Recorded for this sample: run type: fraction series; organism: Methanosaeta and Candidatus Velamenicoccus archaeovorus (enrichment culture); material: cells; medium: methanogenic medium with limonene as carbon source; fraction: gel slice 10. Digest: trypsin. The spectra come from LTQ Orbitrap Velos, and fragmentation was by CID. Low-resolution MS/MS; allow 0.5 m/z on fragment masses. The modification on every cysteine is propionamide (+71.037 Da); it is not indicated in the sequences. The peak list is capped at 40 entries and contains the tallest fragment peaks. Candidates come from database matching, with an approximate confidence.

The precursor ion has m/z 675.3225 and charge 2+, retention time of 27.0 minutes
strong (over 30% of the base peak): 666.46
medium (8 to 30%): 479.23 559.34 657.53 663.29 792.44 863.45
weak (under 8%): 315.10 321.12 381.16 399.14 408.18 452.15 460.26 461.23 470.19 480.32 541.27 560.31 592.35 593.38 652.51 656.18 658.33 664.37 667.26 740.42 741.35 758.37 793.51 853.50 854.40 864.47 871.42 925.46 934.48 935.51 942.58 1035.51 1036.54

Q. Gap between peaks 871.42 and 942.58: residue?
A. Spacing 71.16 -> alanine (A), residue mass 71.04.

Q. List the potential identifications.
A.
1) QGETAAEAIASCK (0.99)

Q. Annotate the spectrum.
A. y2 at 321.12, y3 at 408.18, y4 at 479.23, y5 at 592.35, y6 at 663.29, y7 at 792.44, y8 at 863.45, y9 at 934.48, y10 at 1035.51, b3 at 315.10, b8 at 758.37, b9 at 871.42, b10 at 942.58, y4-H2O at 461.23, b4-NH3 at 399.14, b5-NH3 at 470.19, b6-NH3 at 541.27, b8-NH3 at 741.35, b9-NH3 at 854.40, b10-NH3 at 925.46, prec-H2O 2+ at 666.46, y4 isotope at 480.32, y5 isotope at 593.38, y6 isotope at 664.37, y7 isotope at 793.51, y8 isotope at 864.47, y9 isotope at 935.51, y10 isotope at 1036.54